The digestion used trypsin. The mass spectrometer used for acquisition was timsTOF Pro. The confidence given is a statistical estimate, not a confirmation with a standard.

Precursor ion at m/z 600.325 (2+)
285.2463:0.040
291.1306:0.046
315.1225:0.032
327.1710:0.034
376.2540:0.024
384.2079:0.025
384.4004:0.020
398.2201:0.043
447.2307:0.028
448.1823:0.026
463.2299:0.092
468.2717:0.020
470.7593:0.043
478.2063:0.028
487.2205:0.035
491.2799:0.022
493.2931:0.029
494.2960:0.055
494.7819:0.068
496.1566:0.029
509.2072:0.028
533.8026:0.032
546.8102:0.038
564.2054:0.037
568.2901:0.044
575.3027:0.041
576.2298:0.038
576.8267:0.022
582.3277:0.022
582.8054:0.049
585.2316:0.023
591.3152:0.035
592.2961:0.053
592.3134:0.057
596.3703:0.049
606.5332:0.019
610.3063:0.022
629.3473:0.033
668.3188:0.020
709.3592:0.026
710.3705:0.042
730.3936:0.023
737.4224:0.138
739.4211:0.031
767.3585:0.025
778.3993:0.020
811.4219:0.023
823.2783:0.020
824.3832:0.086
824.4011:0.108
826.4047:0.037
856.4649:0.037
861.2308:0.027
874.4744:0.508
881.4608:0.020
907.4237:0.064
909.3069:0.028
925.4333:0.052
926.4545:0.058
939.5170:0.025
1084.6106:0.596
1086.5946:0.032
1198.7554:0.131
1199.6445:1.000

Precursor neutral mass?
First m/z − 1.00728, then × 2: 1198.635 Da.

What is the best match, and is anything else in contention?
DPLHFVDTKK (99%)

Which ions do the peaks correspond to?
1199.6445 parent, 1084.6106 y9, 874.4744 y7, 737.4224 y6, 824.4011 b7, 463.2299 b4, 907.4237 b8-H2O, 592.2961 b5-H2O, 925.4333 b8, 398.2201 internal-LHF, 856.4649 y7-H2O, 591.3152 parent-H2O++, 533.8026 y9-H2O++, 709.3592 b6, 376.2540 y3, 491.2799 y4, 610.3063 b5